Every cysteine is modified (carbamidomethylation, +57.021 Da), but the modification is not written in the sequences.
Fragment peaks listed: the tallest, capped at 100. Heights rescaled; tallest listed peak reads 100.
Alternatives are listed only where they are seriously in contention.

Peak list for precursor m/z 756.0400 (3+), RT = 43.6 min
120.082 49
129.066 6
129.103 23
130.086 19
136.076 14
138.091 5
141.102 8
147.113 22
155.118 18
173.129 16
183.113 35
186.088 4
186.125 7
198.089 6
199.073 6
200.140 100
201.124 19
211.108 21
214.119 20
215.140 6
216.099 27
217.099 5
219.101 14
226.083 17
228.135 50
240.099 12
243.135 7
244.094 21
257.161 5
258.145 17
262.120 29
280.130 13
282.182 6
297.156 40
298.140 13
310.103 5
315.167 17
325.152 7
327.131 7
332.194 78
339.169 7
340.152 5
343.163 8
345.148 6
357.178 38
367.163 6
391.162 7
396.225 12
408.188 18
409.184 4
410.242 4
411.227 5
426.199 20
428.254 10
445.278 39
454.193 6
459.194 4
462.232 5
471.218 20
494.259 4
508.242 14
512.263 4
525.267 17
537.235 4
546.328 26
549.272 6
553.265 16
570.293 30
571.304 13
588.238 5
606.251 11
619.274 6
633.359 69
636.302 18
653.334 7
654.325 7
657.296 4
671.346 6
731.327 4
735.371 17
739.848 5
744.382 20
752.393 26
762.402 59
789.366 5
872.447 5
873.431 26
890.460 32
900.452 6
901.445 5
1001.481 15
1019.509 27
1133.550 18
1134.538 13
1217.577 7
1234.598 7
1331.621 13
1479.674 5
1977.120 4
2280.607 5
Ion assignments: y1 (147.113), y2^2+ (138.091), y3 (332.194), y4 (445.278), y5 (546.328), y6 (633.359), y7 (762.402), y8 (890.460), y9 (1019.509), y10 (1133.550), y11 (1234.598), b2 (228.135), b3 (357.178), b4 (471.218), b5 (570.293), b6 (671.346), y1-H2O (129.103), y1-NH3 (130.086), y2-H2O (257.161), y2-NH3 (258.145), y3-NH3 (315.167), y4-NH3 (428.254), y8-H2O (872.447), y8-NH3 (873.431), y11-NH3 (1217.577), y12-NH3 (1331.621), y13-NH3^2+ (739.848), b2-NH3 (211.108), b3-H2O (339.169), b3-NH3 (340.152), b4-NH3 (454.193), b5-NH3 (553.265), b6-H2O (653.334), b7-H2O (752.393), b8-NH3 (900.452), a2 (200.140), VT-CO internal (173.129), VT-H2O internal (183.113), GQ internal (186.088), NV-CO internal (186.125), NT-H2O internal (198.089), VT internal (201.124), NV internal (214.119), TL internal (215.140), NT internal (216.099), EN-H2O internal (226.083), LE internal (243.135), EN internal (244.094), FN internal (262.120), ENV-H2O internal (325.152), ENV internal (343.163), immonium F (120.082)
Putative peptide: NLENVTVFNTNEQESTLGQK picked at isotope +1 (90%)
From protein: THO complex subunit 1 (THOC1, Q96FV9) | Protein positions: 182-201 | Taxon: Homo sapiens | Measured neutral mass: 2265.098 Da (M+1 peak)

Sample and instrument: Species sampled: Homo sapiens. Ion dissociation was performed by HCD.